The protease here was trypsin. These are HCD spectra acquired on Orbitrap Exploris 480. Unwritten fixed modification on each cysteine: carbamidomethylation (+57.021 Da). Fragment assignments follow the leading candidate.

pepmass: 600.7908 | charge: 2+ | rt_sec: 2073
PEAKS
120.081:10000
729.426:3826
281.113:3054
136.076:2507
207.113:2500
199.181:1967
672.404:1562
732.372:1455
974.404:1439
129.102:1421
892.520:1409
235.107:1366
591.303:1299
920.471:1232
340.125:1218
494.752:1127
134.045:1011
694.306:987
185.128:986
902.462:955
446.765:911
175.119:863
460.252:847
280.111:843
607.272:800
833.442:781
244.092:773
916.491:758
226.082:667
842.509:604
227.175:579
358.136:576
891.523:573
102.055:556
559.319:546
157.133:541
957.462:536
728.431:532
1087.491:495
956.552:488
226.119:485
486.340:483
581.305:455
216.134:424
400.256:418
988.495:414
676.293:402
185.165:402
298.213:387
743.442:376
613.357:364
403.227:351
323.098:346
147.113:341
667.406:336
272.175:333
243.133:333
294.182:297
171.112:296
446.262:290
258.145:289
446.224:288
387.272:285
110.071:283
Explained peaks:
y1	134.05
y2	281.11
y8	974.40
y9	1087.49
b2	227.18
b5	613.36
b7	833.44
b8	920.47
b8-H2O	902.46
a2	199.18
imm E	102.06
imm F	120.08
imm Y	136.08
Sequence: LLKEEGYSFD (0.99)
Modifications: none; Formula: C55H81N11O19; Mass error: -3.3 ppm; Share of listed intensity explained: 39%; Bonds covered: 6 of 9; Observed mass: 1199.567 Da